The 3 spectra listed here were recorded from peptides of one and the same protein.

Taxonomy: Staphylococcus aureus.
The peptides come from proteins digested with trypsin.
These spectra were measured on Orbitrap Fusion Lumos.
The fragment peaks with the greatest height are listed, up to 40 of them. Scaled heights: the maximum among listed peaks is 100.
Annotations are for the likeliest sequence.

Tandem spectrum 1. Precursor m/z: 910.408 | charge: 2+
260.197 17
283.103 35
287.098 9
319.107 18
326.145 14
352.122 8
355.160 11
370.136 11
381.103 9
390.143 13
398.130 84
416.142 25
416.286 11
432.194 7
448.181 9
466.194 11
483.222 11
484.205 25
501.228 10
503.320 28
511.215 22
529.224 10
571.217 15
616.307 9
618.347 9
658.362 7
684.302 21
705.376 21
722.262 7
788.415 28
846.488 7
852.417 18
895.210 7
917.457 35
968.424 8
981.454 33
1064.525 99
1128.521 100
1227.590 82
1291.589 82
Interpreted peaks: 260.197 (y2 +IK), 416.286 (y4 +GV), 503.320 (y5 +S), 618.347 (y6 +D), 705.376 (y7 +S), 852.417 (y8 +M[+15.9949]), 981.454 (y9 +E), 1128.521 (y10 +F), 1291.589 (y11 +Y), 416.142 (b4), 529.224 (b5 +L), 788.415 (y8-CH4SO), 917.457 (y9-CH4SO), 1064.525 (y10-CH4SO), 1227.590 (y11-CH4SO), 283.103 (b3-H2O), 398.130 (b4-H2O), 511.215 (b5-H2O), 501.228 (a5), 287.098 (GND internal)
Interpretation: EGNDLYFEM[+15.9949]SDSGVIK
Reliability: confident, 99%
Alternative assignments: none found

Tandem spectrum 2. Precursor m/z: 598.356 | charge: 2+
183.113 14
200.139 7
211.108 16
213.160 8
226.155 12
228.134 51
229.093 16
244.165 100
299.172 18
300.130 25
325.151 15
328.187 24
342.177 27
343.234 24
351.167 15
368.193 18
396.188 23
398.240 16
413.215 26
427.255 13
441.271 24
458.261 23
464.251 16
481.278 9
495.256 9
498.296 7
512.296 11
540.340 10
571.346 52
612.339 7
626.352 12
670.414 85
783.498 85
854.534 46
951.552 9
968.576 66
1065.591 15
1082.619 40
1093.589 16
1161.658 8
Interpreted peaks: 244.165 (y2 +PK), 343.234 (y3 +V), 458.261 (y4 +D), 571.346 (y5 +I), 670.414 (y6 +V), 783.498 (y7 +L), 854.534 (y8 +A), 968.576 (y9 +N), 1082.619 (y10 +N), 228.134 (b2 +IN), 342.177 (b3 +N), 413.215 (b4 +A), 226.155 (y2-H2O), 951.552 (y9-NH3), 1065.591 (y10-NH3), 211.108 (b2-NH3), 325.151 (b3-NH3), 396.188 (b4-NH3), 200.139 (a2), 213.160 (LV internal), 229.093 (NN internal), 299.172 (NAL internal), 300.130 (NNA internal), 328.187 (VID internal), 398.240 (NALV internal), 427.255 (VIDV internal), 441.271 (LVID internal)
Interpretation: INNALVIDVPK
Reliability: confident, 99%
Alternative assignments: none found

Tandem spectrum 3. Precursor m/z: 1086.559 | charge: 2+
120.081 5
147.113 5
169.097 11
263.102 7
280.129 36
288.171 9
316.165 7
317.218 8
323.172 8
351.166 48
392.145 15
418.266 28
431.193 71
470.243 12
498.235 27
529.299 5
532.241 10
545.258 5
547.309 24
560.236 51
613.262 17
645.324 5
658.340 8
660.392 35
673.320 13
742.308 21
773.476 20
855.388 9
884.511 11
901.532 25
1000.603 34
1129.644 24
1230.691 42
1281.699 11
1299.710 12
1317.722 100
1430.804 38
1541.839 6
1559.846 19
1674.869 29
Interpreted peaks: 147.113 (y1 +K), 317.218 (y3 +GI), 418.266 (y4 +T), 547.309 (y5 +E), 660.392 (y6 +L), 773.476 (y7 +I), 901.532 (y8 +Q), 1000.603 (y9 +V), 1129.644 (y10 +E), 1230.691 (y11 +T), 1317.722 (y12 +S), 1430.804 (y13 +L), 1559.846 (y14 +E), 1674.869 (y15 +D), 280.129 (b3 +[-17.0265]-QAP), 351.166 (b4 +A), 498.235 (b5 +F), 613.262 (b6 +D), 742.308 (b7 +E), 855.388 (b8 +L), 529.299 (y5-H2O), 884.511 (y8-NH3), 1299.710 (y12-H2O), 1541.839 (y14-H2O), 263.102 (b3-NH3), 323.172 (a4), 470.243 (a5), 169.097 (AP internal), 316.165 (PAF internal), 392.145 (FDE internal), 431.193 (PAFD internal), 560.236 (PAFDE internal), 673.320 (PAFDEL internal), 120.081 (immonium F)
Interpretation: [-17.0265]-QAPAFDELSTEVQILETGIK
Reliability: confident, 99%
Alternative assignments: none found

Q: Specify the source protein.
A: ATP synthase subunit beta (atpD, P63679).

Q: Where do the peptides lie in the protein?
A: INNALVIDVPK (26-36), QAPAFDELSTEVQILETGIK (118-137), EGNDLYFEMSDSGVIK (191-206).

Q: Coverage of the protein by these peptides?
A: 10% of the sequence (47 out of 470 residues).